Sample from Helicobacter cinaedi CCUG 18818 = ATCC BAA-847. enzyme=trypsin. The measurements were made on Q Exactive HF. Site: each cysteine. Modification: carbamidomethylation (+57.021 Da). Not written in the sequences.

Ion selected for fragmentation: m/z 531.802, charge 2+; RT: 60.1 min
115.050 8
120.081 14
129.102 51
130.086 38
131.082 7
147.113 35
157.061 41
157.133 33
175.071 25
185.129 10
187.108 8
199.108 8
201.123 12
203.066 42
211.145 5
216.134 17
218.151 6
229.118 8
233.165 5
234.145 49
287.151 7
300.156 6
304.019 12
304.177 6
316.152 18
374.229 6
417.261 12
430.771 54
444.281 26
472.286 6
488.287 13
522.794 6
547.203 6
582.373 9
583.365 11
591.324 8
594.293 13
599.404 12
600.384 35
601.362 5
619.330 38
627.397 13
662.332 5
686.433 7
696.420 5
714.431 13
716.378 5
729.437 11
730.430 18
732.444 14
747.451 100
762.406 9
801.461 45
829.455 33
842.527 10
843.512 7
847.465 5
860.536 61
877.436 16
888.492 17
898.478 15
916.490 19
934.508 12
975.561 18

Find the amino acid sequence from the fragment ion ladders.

With a charge of 2+, the precursor at m/z 531.802 amounts to 1061.589 Da as a neutral molecule.

y ladder as read from the C-terminus, with water plus a proton (19.018) as the base:
y1 147.113: +128.095 = K
y2 234.145: +87.032 = S
y4 444.281: +210.136 = maybe L/I + P; order not shown
y5 600.384: +156.103 = R
y6 747.451: +147.067 = F
y7 860.536: +113.085 = L/I
y8 975.561: +115.025 = D
Gap between the last y ion and the whole peptide (MH+): 87.04 = S

From the N-terminus, the b series, with one proton (1.007) as its origin:
b2 203.066: +202.059 = maybe A + M, or D + S; order not shown
b3 316.152: +113.086 = L/I
b? 716.378: +400.226 = a gap of unknown composition
b? 829.455: +113.077 = L/I
b? 916.490: +87.035 = S
(MH+ - H2O) less the final b ion: 128.10 = K

The complement of y 444.281 lies 97.06 from b 716.378: P

Peptide matched to the spectrum: SDLFRPLSK, computed mass 1061.587 Da. Note that the steps do not separate L from I.

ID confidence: 99%
Assignments: 120.081 imm(F) | 129.102 y1-H2O+ | 130.086 y1-NH3+ | 147.113 y1+ | 175.071 a2+ | 201.123 internal LS | 203.066 b2+ | 211.145 internal PL | 216.134 y2-H2O+ | 229.118 internal DL | 234.145 y2+ | 304.177 internal FR | 316.152 b3+ | 374.229 y6++ | 417.261 internal LFR | 430.771 y7++ | 444.281 y4+ | 488.287 y8++ | 522.794 prec-H2O++ | 582.373 y5-H2O+ | 600.384 y5+ | 716.378 b6+ | 729.437 y6-H2O+ | 730.430 y6-NH3+ | 747.451 y6+ | 801.461 a7+ | 829.455 b7+ | 842.527 y7-H2O+ | 843.512 y7-NH3+ | 860.536 y7+ | 888.492 a8+ | 898.478 b8-H2O+ | 916.490 b8+ | 975.561 y8+